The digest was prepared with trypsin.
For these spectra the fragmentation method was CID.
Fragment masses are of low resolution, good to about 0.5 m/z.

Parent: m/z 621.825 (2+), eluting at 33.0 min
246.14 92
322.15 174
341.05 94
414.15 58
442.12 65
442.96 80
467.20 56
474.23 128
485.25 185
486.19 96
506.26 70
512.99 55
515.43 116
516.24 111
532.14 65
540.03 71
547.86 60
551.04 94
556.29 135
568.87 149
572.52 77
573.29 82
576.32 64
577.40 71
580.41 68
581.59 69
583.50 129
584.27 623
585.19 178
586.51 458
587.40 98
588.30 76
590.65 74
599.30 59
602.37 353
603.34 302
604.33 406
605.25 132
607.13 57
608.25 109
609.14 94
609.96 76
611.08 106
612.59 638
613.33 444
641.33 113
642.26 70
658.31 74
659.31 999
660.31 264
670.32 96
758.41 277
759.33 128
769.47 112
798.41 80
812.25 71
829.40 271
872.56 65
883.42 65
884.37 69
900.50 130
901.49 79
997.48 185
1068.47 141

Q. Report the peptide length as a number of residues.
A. Peptide length = 13 residues.

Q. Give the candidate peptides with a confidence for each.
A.
  AAAEAAVGQDLAR (firm, 99%)

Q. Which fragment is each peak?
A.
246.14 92 y2
322.15 174 ?
341.05 94 ?
414.15 58 b5
442.12 65 ?
442.96 80 ?
467.20 56 b6-18
474.23 128 y4
485.25 185 b6
486.19 96 ?
506.26 70 y10-18^2
512.99 55 ?
515.43 116 y10^2
516.24 111 ?
532.14 65 ?
540.03 71 ?
547.86 60 ?
551.04 94 y11^2
556.29 135 a7
568.87 149 ?
572.52 77 ?
573.29 82 ?
576.32 64 ?
577.40 71 ?
580.41 68 ?
581.59 69 ?
583.50 129 ?
584.27 623 b7
585.19 178 b7 isotope
586.51 458 y12^2
587.40 98 ?
588.30 76 ?
590.65 74 ?
599.30 59 ?
602.37 353 y5
603.34 302 ?
604.33 406 ?
605.25 132 ?
607.13 57 ?
608.25 109 ?
609.14 94 ?
609.96 76 ?
611.08 106 ?
612.59 638 precursor-18^2
613.33 444 ?
641.33 113 b8
642.26 70 ?
658.31 74 ?
659.31 999 y6
660.31 264 y6 isotope
670.32 96 ?
758.41 277 y7
759.33 128 y7 isotope
769.47 112 b9
798.41 80 ?
812.25 71 ?
829.40 271 y8
872.56 65 ?
883.42 65 y9-17
884.37 69 b10
900.50 130 y9
901.49 79 y9 isotope
997.48 185 b11
1068.47 141 b12

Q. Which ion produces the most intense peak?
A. m/z 659.31 is due to y6, that is, the last 6 residues (GQDLAR), charge 1+.